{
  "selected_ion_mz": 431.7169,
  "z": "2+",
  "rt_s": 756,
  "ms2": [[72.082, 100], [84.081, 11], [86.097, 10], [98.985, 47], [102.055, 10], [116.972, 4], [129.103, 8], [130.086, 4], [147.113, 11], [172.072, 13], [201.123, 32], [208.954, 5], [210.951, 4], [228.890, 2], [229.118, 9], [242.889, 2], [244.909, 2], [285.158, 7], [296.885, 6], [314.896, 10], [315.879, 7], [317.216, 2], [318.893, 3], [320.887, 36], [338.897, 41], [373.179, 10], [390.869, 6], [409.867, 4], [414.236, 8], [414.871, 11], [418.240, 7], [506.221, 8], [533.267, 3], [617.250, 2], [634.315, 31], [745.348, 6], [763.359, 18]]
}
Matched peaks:
147.11 → y1 +K
418.24 → y3 +RD
533.27 → y4 +D
634.32 → y5 +T
763.36 → y6 +E
229.12 → b2 +VE
129.10 → y1-H2O
130.09 → y1-NH3
745.35 → y6-H2O
373.18 → y6-H2O^2+
201.12 → a2
72.08 → V immonium
84.08 → K-NH3 immonium
102.06 → E immonium
Best match: VETDRDK
Est. probability: 99%
Modifications: none
Molecular formula: C34H59N11O15
Precursor error: +0.0 ppm
Intensity explained: 52%
Bond coverage: 5 of 6
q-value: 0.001
Protein: Fiber (DUF1218) (AXX17_At3g16230, A0A384KNR2)
Position in protein: 33-39
Residues whose order the peaks leave open: R5-D6

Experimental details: The biological source of the sample is Arabidopsis thaliana. The study sought candidate interactors of post-Golgi Rab GTPases in Arabidopsis roots. GFP-tagged RAB-A5c, RAB-A2a and RAB-G3f were pulled down with anti-GFP beads from crosslinked microsomes, with untagged wild-type Col-0 plants as control, about three replicates per line. Interactor lists were ranked by comparing the proteomes. Sample details: strain: Col-0; material: roots; treatment: naphthyl acetic acid; dose: 5 µM; time: 3 days after treatment (17 days growth); medium: 0.3x Murashige and Skoog, 1% sucrose, liquid; extract: anti-GFP co-immunoprecipitation of crosslinked microsomes. The sample was digested using trypsin. What were the spectra measured on? Q Exactive.